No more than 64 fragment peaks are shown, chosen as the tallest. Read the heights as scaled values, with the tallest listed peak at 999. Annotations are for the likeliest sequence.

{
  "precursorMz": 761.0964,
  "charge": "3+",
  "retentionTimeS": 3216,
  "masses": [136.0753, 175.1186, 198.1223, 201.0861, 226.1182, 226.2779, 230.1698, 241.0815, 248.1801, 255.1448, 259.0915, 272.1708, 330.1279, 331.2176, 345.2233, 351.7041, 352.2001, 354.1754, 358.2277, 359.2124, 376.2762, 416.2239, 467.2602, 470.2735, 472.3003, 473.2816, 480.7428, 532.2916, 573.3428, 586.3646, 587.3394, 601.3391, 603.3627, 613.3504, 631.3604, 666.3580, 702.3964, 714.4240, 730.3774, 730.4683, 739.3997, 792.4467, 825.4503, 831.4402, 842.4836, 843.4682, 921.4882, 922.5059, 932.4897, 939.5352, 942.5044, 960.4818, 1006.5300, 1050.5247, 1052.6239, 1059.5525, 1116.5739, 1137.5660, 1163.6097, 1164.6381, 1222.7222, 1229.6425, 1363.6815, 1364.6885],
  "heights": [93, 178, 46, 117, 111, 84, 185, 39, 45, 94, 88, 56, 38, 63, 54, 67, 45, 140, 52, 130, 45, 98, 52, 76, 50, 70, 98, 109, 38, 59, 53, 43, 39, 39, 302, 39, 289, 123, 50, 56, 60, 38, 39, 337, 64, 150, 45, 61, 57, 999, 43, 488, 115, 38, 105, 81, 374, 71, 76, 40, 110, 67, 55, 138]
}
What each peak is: y1 +R = 175.1186, y3 +AV = 345.2233, y4 +Q = 473.2816, y5 +I = 586.3646, y6 +Q = 714.4240, y7 +Q = 842.4836, y8 +P = 939.5352, y8²⁺ = 470.2735, y9 +L = 1052.6239, y11 +GL = 1222.7222, b1 +(tmt)-Q = 358.2277, b3 +SS = 532.2916, b4 +V = 631.3604, b5 +A = 702.3964, b6 +E = 831.4402, b7 +E = 960.4818, b8 +V = 1059.5525, b9 +G = 1116.5739, y7-NH3 = 825.4503, y8-NH3 = 922.5059, b4-H2O = 613.3504, a4 = 603.3627, a7 = 932.4897, PQ-CO internal = 198.1223, AE internal = 201.0861, PQ internal = 226.1182, EE-H2O internal = 241.0815, EE internal = 259.0915, AEE internal = 330.1279, PQQ internal = 354.1754, LPQQ internal = 467.2602, PQQIQA internal = 666.3580, intact tag = 230.1698
ID: (tmt)-QSSVAEEVGLLPQQIQAVR, very strong
Mods: a TMT 6/10/11-plex tag on the N-terminus | Formula: C96[13C]4H170N27[15N]O32 | Monoisotopic mass: 2280.2640 Da | Precursor mass error: +1.5 ppm | Matched intensity: 70% | Residues the ladder does not order: A17-V18

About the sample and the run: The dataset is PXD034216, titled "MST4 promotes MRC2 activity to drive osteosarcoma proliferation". In terms of species, the sample is from Homo sapiens. Conditions of this sample: strain: SaOS-2; material: osteosarcoma cells; tmt mix: MST4 overexpression and empty vector control, three replicates each. Proteins were cut into peptides with trypsin. Fragmentation by HCD; spectra measured on Orbitrap Fusion.